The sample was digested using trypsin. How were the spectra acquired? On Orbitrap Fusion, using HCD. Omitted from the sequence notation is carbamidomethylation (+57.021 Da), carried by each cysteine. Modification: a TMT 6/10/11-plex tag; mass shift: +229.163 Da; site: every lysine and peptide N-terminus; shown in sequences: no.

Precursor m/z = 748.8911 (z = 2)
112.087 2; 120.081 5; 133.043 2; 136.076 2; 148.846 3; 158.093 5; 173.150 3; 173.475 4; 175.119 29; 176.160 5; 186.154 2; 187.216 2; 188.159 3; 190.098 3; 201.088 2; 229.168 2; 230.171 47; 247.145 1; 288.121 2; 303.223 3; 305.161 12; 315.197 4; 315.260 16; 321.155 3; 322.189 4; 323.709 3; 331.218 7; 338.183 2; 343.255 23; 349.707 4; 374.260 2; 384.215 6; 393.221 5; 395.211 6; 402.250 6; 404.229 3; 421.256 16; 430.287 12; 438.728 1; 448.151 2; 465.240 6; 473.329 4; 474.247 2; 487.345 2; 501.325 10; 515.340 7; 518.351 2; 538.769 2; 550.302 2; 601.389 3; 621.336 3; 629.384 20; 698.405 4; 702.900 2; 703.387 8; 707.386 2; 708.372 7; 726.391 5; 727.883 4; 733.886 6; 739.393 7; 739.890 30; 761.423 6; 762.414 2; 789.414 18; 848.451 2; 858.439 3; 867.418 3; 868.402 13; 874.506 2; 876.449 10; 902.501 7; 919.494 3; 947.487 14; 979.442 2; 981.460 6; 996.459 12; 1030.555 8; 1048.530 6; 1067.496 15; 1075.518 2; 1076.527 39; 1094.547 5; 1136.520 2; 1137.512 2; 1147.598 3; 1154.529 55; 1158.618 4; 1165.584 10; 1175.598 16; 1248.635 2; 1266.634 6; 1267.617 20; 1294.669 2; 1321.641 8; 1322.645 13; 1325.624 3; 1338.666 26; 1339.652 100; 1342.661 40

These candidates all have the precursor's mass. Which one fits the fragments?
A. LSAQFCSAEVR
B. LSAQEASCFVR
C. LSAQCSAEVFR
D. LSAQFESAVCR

Pick C, LSAQCSAEVFR.

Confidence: 0.99
Annotation: imm R-NH3 (112.087) | imm F (120.081) | imm C(cam) (133.043) | y_1-NH3 (158.093) | y_1 (175.119) | int(AE) (201.088) | intact tag (230.171) | int(VF) (247.145) | int(SAE) (288.121) | y_2-NH3 (305.161) | a_1 (315.260) | y_2 (322.189) | b_1 (343.255) | y_3-NH3 (404.229) | y_3 (421.256) | b_2 (430.287) | int(CSAE) (448.151) | a_3 (473.329) | b_3 (501.325) | y_4 (550.302) | a_4 (601.389) | y_5 (621.336) | b_4 (629.384) | y_6 (708.372) | parent-H2O 2+ (739.890) | a_5 (761.423) | b_5 (789.414) | a_6 (848.451) | b_6-H2O (858.439) | y_7 (868.402) | b_6 (876.449) | a_7 (919.494) | b_7 (947.487) | y_8-NH3 (979.442) | y_8 (996.459) | a_8 (1048.530) | y_9 (1067.496) | b_8 (1076.527) | y_10-H2O (1136.520) | y_10-NH3 (1137.512) | a_9 (1147.598) | y_10 (1154.529) | b_9 (1175.598)